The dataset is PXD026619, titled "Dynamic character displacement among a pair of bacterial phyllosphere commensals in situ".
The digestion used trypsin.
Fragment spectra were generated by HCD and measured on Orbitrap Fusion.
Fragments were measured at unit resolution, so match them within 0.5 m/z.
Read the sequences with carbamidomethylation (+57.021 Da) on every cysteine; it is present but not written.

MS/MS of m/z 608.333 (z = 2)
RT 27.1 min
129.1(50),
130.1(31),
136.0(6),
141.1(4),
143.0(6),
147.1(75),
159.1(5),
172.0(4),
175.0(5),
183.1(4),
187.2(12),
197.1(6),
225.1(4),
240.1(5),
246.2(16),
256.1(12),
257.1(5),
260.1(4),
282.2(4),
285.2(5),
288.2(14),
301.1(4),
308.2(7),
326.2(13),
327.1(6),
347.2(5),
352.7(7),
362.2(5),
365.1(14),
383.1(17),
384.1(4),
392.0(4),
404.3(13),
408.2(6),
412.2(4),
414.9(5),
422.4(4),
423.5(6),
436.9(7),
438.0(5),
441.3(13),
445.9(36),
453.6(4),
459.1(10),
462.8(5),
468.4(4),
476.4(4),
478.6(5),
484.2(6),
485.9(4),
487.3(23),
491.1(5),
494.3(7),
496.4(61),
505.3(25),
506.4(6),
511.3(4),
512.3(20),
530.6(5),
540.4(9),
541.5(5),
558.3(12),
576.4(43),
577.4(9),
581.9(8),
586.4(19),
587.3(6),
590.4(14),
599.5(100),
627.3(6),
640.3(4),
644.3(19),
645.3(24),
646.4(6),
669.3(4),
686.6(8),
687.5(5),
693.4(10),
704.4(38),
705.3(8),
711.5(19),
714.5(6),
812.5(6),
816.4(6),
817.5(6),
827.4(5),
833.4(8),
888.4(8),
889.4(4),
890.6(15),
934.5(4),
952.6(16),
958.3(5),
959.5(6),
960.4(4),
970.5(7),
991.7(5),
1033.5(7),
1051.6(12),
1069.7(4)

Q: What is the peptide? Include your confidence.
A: [Gln->pyro-Glu]-QLTGEKATGTVK (very strong)

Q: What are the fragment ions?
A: precursor-18(2+) 599.5, y1 147.1, y10(2+) 496.4, y1-18 129.1, y6 576.4, y7 704.4, y9(2+) 445.9, y5 505.3, y5-18 or y10-18(2+) 487.3, b5 512.3, b7 711.5, b4 383.1, y2 246.2, b10-18 952.6, y9 890.6, b4-18 365.1, b3 326.2, y4 404.3, y6-18 558.3, b11-18 1051.6, b7-18 693.4, y6+i 577.4, y7+i 705.3, y8 833.4, b3-18 308.2, b10 970.5, b5-18 494.3, a2 197.1, b8 812.5, y8-17 816.4, y5+i 506.4, a5 484.2, y3 347.2, b11 1069.7, b2 225.1, b6 640.3, b4+i 384.1